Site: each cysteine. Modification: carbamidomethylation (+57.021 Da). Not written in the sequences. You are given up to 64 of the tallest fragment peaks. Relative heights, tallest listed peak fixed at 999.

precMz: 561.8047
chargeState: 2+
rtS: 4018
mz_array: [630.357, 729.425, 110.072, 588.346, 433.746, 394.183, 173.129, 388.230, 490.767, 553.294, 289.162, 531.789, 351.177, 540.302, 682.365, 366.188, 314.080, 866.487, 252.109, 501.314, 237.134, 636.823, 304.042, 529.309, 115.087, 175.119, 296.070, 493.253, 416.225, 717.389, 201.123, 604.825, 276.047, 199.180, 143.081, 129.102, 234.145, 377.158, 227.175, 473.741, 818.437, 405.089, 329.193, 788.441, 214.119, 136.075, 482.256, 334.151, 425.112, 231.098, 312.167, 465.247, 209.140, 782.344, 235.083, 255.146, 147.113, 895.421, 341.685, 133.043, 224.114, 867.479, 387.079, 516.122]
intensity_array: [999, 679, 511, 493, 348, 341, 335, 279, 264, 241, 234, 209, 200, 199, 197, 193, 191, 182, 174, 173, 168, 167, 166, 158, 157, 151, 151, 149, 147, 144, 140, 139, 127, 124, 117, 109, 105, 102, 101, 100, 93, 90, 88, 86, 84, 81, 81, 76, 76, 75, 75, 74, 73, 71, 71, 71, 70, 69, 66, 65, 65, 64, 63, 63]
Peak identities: {"y1 +R": 175.119, "y3 +GP": 329.193, "y4 +S": 416.225, "y5 +L": 529.309, "y6 +T": 630.357, "y7 +V": 729.425, "y8 +H": 866.487, "y8²⁺": 433.746, "y9²⁺ +N": 490.767, "b1 +(carb)-V": 143.081, "b3 +NH": 394.183, "b4 +V": 493.253, "y2-NH3": 255.146, "y3-NH3": 312.167, "y9-NH3²⁺": 482.256, "b3-NH3": 377.158, "a1": 115.087, "a3": 366.188, "parent-NH3²⁺": 553.294, "VT-CO internal": 173.129, "VT internal": 201.123, "HV-CO internal": 209.140, "NH-CO internal": 224.114, "HV internal": 237.134, "NH internal": 252.109, "NHV internal": 351.177, "H immonium": 110.072}
Rank 1: (carb)-VNHVTLSGPR, highly likely
Monoisotopic mass: 1121.5942 Da
Cleavages seen: 8 of 9
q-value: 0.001
Neutral mass: 1121.595 Da
Order not fixed by the main ion series: G8-P9

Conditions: Organism: Macaca mulatta. Conditions of this sample: material: cerebrospinal fluid. Peptides were generated by digestion with trypsin. Mass spectrometer: Q Exactive. Fragmentation method: HCD.